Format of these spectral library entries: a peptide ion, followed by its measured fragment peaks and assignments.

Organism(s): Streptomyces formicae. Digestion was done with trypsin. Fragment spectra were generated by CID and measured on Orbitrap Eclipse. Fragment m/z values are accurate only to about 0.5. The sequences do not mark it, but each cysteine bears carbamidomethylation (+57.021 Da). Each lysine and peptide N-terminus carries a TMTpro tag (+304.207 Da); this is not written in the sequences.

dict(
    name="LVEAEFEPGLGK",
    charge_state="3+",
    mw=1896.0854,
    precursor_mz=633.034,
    msms=[(268.1, 6), (310.2, 5), (387.7, 4), (388.2, 100, "y5²⁺"), (388.7, 26), (451.3, 25, "y1"), (452.8, 6, "y6²⁺"), (497.3, 16, "b6²⁺"), (508.3, 87, "y2"), (509.4, 12, "y2 13C"), (522.3, 4), (561.7, 22, "b7²⁺"), (562.3, 14), (580.3, 3), (583.9, 4), (598.4, 4), (605.3, 4), (615.2, 5), (616.3, 6), (618.4, 4, "a3"), (619.4, 8), (620.8, 4), (621.5, 16, "y3"), (622.5, 4, "y3 13C"), (623.8, 4), (624.2, 7), (638.7, 5), (678.4, 4, "y4"), (681.4, 4), (695.4, 73, "b10²⁺"), (695.9, 39), (723.9, 11, "b11²⁺"), (724.5, 7), (775.5, 28, "y5"), (776.4, 9, "y5 13C"), (846.4, 14, "b5"), (847.4, 5, "b5 13C"), (993.5, 5, "b6"), (1122.5, 56, "b7"), (1123.6, 27, "b7 13C")]
)
Probability: 0.99

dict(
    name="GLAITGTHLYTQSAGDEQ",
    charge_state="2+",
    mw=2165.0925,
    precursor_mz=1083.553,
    msms=[(475.3, 10, "b2"), (519.3, 9, "y5"), (528.3, 9, "b3-H2O"), (546.3, 15, "b3"), (584.8, 15, "b9²⁺"), (606.2, 13, "y6"), (659.4, 24, "b4"), (666.4, 13, "b10²⁺ or y12-H2O²⁺"), (708.0, 14), (717.1, 9, "b11²⁺ or y7-NH3"), (760.4, 12, "b5"), (771.9, 15), (780.9, 16, "b12²⁺"), (815.5, 14), (824.5, 14, "b13²⁺"), (835.4, 15, "y8"), (851.0, 40, "b14-H2O²⁺"), (859.9, 13, "b14²⁺"), (888.4, 15, "b15²⁺"), (918.5, 19, "b7"), (937.0, 14), (945.9, 100, "b16²⁺"), (946.4, 32), (996.5, 13), (998.4, 18, "y9"), (1001.5, 14), (1010.5, 94, "b17²⁺"), (1011.0, 22), (1055.6, 27, "b8"), (1065.6, 20), (1111.4, 9, "y10"), (1168.7, 40, "b9"), (1248.5, 14, "y11"), (1331.7, 56, "b10"), (1406.6, 12, "y13"), (1414.8, 13, "b11-H2O"), (1432.7, 16, "b11"), (1507.6, 16, "y14"), (1560.8, 31, "b12"), (1691.7, 9, "y16")]
)
Probability: 0.99